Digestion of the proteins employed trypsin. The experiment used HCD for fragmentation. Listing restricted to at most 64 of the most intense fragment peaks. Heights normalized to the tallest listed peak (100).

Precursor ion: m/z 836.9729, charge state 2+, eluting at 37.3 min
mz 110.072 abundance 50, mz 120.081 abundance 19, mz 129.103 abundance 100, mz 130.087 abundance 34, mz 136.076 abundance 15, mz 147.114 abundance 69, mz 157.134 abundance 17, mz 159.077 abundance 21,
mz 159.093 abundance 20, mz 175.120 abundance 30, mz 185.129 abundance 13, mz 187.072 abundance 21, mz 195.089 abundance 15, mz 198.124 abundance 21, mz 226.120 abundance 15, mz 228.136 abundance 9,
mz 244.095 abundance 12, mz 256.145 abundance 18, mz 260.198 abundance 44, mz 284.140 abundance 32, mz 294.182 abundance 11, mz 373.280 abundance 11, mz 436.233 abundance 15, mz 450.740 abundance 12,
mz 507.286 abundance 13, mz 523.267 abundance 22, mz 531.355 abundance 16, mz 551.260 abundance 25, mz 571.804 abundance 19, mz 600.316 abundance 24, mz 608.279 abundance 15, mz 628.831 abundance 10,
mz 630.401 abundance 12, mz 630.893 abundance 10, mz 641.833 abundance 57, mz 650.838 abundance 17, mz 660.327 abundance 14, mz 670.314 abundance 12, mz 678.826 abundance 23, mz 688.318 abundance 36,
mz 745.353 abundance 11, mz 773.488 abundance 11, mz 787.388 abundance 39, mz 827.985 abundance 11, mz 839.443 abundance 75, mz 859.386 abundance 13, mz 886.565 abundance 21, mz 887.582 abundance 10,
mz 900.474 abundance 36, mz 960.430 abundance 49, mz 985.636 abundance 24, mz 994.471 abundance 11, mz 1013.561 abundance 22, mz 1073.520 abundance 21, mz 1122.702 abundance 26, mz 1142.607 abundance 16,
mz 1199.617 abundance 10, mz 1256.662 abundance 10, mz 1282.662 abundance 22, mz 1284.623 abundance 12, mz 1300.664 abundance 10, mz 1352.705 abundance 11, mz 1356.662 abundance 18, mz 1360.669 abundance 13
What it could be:
- ALNDHHVLLEGTLLK (99%)
PTMs: none; Elemental formula: C75H125N21O22; Share of listed intensity explained: 62%; Bonds covered: 11 of 14; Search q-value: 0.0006; Measured neutral mass: 1671.931 Da
Assigned peaks:
y1 +K 147.114
y2 +L 260.198
y3 +L 373.280
y5 +GT 531.355
y7 +LE 773.488
y8 +L 886.565
y9 +V 985.636
y10 +H 1122.702
b2 +AL 185.129
b5 +NDH 551.260
b6 +H 688.318
b7 +V 787.388
b8 +L 900.474
b8^2 450.740
b9 +L 1013.561
b9^2 507.286
b10 +E 1142.607
b10^2 571.804
b11 +G 1199.617
b11^2 600.316
b12 +T 1300.664
b12^2 650.838
y1-H2O 129.103
y1-NH3 130.087
b6-H2O 670.314
b12-H2O 1282.662
b12-H2O^2 641.833
a2 157.134
a5 523.267
a6 660.327
internal GT 159.077
internal EG 187.072
internal LN 228.136
H immonium 110.072